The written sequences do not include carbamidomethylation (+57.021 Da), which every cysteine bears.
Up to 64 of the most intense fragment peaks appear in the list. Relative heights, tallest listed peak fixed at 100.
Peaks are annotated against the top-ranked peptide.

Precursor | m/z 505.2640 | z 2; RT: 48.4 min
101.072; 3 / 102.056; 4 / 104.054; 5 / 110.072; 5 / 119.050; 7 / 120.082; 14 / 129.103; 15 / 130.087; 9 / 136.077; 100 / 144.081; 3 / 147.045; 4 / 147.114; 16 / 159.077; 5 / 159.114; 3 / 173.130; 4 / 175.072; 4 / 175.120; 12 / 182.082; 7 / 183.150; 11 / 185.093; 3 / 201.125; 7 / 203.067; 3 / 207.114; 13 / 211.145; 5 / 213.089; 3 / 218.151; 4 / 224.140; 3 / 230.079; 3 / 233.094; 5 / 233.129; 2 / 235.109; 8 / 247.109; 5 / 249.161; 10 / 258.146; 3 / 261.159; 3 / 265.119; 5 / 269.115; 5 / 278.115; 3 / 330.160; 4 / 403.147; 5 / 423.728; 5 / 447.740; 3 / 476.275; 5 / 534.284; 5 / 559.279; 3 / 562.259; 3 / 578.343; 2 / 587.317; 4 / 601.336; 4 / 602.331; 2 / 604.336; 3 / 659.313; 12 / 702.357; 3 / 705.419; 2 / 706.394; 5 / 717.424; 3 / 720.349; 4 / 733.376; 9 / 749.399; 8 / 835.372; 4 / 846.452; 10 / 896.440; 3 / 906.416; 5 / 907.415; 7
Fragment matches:
y1: 147.114
y2: 218.151
y7: 733.376
y8: 896.440
y1-H2O: 129.103
y1-NH3: 130.087
y2-NH3: 201.125
a2: 249.161
int(SAED): 403.147
immonium E: 102.056
immonium Y: 136.077
Proposed sequence: IYSAEDIAK
Reliability: medium
Neutral mass: 1008.513 Da

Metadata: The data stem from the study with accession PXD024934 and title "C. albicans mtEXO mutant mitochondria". The sample material stems from Candida albicans. Conditions of this sample: material: isolated mitochondria; extract: FASP trypsin digest. Enzymatic digestion was performed using trypsin. Instrument used: LTQ Orbitrap Elite. Fragmentation used: HCD.